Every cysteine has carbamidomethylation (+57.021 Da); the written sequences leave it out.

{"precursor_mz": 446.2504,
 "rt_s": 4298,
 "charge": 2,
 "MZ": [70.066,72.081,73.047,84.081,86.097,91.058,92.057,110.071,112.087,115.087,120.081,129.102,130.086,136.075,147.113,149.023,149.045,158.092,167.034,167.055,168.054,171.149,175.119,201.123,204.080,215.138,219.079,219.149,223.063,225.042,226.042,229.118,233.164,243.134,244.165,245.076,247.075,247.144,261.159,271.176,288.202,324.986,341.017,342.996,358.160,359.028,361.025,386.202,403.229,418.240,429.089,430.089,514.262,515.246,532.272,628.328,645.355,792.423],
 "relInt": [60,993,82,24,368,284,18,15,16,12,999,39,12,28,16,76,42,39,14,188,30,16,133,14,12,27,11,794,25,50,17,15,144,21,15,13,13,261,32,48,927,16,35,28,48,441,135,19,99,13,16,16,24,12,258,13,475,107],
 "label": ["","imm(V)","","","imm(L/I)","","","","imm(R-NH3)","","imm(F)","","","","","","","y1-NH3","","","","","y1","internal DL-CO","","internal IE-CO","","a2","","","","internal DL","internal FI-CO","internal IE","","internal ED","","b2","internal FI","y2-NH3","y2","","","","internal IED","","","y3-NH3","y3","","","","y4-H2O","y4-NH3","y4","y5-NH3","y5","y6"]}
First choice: VFIEDLR
Est. probability: 0.99
PTMs: none
Calculated mass: 890.4862 Da
Precursor error: +0.1 ppm
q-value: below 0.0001

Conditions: This sample is of Dicentrarchus labrax origin. Experimental condition: material: liver; time: 85 days of feeding. Protein digestion was performed with trypsin. MS instrument: Q Exactive.